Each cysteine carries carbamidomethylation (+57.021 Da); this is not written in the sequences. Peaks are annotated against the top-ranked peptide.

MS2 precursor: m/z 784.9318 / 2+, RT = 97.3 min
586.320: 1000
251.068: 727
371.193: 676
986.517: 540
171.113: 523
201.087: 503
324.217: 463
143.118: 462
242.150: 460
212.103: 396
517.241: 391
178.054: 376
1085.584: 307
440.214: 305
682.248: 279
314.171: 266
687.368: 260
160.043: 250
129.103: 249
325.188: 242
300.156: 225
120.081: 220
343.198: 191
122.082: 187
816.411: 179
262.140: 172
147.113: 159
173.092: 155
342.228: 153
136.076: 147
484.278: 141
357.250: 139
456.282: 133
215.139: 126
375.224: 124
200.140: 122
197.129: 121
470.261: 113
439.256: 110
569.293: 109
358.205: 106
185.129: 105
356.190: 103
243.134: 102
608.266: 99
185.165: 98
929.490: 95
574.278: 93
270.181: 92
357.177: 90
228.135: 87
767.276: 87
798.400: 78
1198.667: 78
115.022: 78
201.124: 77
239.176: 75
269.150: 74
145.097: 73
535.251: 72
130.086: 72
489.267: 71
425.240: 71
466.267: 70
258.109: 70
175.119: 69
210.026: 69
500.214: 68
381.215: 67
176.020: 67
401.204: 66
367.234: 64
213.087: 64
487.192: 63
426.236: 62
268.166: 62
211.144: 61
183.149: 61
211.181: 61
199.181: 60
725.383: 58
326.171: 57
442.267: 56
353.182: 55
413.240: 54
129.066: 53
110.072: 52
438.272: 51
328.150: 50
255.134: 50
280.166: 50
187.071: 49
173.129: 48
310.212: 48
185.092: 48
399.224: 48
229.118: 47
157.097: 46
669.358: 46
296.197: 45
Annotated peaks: y1 = 147.11; y2 = 262.14; y3 = 375.22; y4 = 489.27; y5 = 586.32; y6 = 687.37; y7 = 816.41; y9 = 986.52; y10 = 1085.58; y11 = 1198.67; b2 = 171.11; b3 = 242.15; b4 = 371.19; b5 = 484.28; y1-H2O = 129.10; y1-NH3 = 130.09; y5-NH3 = 569.29; y6-H2O = 669.36; y7-H2O = 798.40; b4-H2O = 353.18; b5-H2O = 466.27; a2 = 143.12; a4 = 343.20; a5 = 456.28; internal VAV = 270.18; internal AVE = 300.16; internal IAE = 314.17; internal PNI = 325.19; internal ETP = 328.15; internal VAVE = 399.22; internal AVET = 401.20; internal AEIV = 413.24; internal TPNI = 426.24; internal PNID = 440.21
Plausible peptides: {"GIAEIVAVETPNIDK": "firm"}
PTMs: none; Monoisotopic mass: 1567.8457 Da; Explained intensity: 48%; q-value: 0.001; Order not shown by the fragments: G1-I2, A7-V8

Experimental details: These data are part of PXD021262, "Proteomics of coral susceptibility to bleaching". Sample conditions: organism: Montipora capitata; material: coral tissue and skeletal matrix. Proteolysis was carried out with trypsin. Mass spectrometer: Q Exactive. Fragmentation method: HCD.